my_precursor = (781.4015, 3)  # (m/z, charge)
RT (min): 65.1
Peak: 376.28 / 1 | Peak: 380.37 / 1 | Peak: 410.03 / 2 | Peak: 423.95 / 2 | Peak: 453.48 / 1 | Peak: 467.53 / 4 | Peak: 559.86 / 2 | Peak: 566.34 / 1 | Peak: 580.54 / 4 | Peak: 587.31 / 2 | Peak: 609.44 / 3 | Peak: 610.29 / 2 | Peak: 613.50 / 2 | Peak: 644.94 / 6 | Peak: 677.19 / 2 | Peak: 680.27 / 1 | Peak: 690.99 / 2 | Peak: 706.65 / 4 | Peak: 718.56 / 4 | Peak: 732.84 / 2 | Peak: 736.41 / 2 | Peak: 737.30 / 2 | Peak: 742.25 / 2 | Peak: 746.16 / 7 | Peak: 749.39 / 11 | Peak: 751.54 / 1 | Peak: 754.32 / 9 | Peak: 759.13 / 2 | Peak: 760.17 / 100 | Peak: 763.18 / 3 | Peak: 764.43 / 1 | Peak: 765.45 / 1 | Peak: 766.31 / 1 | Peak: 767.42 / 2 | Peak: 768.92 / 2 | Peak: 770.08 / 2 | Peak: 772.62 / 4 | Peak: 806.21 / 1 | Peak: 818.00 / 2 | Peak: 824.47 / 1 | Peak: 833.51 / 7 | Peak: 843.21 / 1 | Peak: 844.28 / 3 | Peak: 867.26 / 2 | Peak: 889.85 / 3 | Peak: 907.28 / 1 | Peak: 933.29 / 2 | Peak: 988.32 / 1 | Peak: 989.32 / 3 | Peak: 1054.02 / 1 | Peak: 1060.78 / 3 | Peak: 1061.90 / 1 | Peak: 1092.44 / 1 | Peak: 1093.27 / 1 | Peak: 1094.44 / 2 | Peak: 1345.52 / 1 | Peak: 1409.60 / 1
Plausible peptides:
1. [+229.1629]-K[+229.1629]C[+57.0215]VSPEEFTEIM[+15.9949]NQR 99%
Modifications: a TMT 6/10/11-plex tag on the N-terminus, a TMT 6/10/11-plex tag on K1, carbamidomethylation on C2 and oxidation on M12
Monoisotopic mass: 2341.1812 Da
Backbone bonds with an ion: 7 of 14
Residues the ladder does not order: K1-S4, P5-E6, M12-R15
Peak annotations: {"467.53": "b4++", "580.54": "b6++", "644.94": "b7++", "677.19": "y5+", "718.56": "b8++", "760.17": "b9-H2O++", "768.92": "b9++", "833.51": "b10++", "889.85": "b11++"}

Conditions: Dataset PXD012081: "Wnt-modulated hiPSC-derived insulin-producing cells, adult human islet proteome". Sample organism: Homo sapiens. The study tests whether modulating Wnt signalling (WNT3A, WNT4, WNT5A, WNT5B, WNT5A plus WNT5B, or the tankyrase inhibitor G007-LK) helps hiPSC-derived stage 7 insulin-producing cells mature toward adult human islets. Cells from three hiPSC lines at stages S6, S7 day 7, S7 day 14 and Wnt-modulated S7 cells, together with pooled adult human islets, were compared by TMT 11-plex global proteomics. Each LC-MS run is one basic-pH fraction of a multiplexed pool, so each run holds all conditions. The sample: run type: fraction series; material: hiPSC-derived pancreatic endocrine cells and adult pancreatic islets (mixed in TMT pool); extract: basic pH reversed-phase peptide fraction. enzyme=trypsin. Instrument: Orbitrap Fusion, CID. Fragment tolerance: 0.5 m/z.